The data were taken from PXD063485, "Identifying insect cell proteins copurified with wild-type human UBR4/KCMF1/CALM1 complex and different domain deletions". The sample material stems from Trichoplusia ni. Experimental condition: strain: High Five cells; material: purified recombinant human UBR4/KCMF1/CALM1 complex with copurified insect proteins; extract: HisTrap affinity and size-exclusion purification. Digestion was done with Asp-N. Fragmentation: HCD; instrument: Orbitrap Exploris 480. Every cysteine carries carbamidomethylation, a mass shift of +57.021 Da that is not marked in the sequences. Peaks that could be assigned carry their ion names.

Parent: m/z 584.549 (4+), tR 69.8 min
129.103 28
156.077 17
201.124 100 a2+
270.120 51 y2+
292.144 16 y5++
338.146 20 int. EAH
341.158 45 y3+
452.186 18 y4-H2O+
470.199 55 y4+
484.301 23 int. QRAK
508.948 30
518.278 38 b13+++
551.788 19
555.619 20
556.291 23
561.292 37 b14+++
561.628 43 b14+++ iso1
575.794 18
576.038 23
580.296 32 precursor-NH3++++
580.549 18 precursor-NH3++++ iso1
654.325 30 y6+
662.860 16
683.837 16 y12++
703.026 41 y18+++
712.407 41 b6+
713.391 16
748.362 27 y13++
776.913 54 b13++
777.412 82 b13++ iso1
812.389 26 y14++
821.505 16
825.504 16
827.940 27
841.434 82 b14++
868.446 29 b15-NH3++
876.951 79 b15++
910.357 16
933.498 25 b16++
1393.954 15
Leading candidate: DLQRAKQEVREAQEALEAHN (0.99)
Chemical formula: C96H159N33O35
Bond coverage: 10 of 19
Protein match: Dynactin subunit 1 (LOC113492373, A0A7E5VBP3)
Position in protein: 270-289
Residues whose order the peaks leave open: D1-L2, Q3-K6, V9-Q13, H19-N20